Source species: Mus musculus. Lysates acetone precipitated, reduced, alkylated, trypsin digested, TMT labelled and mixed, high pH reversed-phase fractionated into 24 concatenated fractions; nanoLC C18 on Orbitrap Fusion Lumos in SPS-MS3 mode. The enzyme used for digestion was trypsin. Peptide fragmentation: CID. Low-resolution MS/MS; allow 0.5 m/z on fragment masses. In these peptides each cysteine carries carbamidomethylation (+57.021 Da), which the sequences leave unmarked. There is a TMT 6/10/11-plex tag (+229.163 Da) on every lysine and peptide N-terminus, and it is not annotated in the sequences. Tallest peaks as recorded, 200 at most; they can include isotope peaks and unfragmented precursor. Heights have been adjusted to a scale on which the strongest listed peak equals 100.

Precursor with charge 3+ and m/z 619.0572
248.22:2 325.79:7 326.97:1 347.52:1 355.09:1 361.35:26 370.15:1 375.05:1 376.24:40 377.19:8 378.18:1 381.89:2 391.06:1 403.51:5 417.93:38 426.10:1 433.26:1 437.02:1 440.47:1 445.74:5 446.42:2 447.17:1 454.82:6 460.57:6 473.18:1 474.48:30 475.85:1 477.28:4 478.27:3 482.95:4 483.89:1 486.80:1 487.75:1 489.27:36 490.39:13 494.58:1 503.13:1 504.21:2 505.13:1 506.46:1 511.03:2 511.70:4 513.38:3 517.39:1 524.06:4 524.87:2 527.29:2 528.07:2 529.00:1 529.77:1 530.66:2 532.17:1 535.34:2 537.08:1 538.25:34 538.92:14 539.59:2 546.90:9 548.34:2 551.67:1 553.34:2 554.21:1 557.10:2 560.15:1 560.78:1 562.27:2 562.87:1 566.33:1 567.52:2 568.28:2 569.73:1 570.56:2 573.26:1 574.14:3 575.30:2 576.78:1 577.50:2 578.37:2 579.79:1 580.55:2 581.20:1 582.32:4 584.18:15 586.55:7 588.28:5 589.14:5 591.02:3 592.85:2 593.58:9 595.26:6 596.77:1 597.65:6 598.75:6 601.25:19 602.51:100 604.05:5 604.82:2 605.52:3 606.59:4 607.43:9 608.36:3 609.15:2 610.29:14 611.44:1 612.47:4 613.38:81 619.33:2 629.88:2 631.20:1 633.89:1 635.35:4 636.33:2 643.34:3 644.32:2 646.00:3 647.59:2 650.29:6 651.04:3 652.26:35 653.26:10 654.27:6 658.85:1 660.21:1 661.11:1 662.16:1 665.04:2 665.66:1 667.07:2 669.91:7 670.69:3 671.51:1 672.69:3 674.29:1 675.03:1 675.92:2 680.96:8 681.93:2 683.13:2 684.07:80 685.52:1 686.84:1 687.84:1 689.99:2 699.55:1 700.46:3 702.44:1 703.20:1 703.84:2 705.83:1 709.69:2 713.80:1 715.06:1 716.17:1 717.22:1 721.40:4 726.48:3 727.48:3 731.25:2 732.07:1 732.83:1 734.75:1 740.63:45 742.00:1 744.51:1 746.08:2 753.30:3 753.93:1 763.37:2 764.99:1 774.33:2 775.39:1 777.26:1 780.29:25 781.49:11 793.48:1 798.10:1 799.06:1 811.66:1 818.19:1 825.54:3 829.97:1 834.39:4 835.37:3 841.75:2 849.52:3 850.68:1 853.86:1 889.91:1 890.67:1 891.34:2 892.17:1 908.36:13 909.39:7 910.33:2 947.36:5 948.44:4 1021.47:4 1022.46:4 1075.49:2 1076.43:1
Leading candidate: IVAHALLQQYLK
Assignment confidence: 99%
PTMs: only the fixed ones
Molecular formula: C82[13C]8H149N19[15N]2O20
Calculated mass: 1854.1497 Da
Error: +0.0 ppm
Explained intensity: 52%
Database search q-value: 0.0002
Protein match: ATP-dependent DNA helicase Q1 (Recql, Q9Z129)
Location: 545-556
Organism: Mus musculus
Order taken from the database: I1-H4
Peak annotations: y(1) at 376.24, y(2) at 489.27, y(3) at 652.26, y(4) at 780.29, y(5) at 908.36, y(6) at 1021.47, b(4) at 650.29, b(5) at 721.40, b(5)++ at 361.35, b(6) at 834.39, b(6)++ at 417.93, b(7)++ at 474.48, b(8) at 1075.49, b(8)++ at 538.25, b(9)++ at 602.51, b(10)++ at 684.07, b(11)++ at 740.63, y(4)-NH3 at 763.37, b(9)-H2O++ or b(9)-NH3++ at 593.58, y(1) isotope at 377.19, y(2) isotope at 490.39, y(3) isotope at 653.26, b(6) isotope at 835.37, y(5) isotope at 909.39, b(8) isotope at 1076.43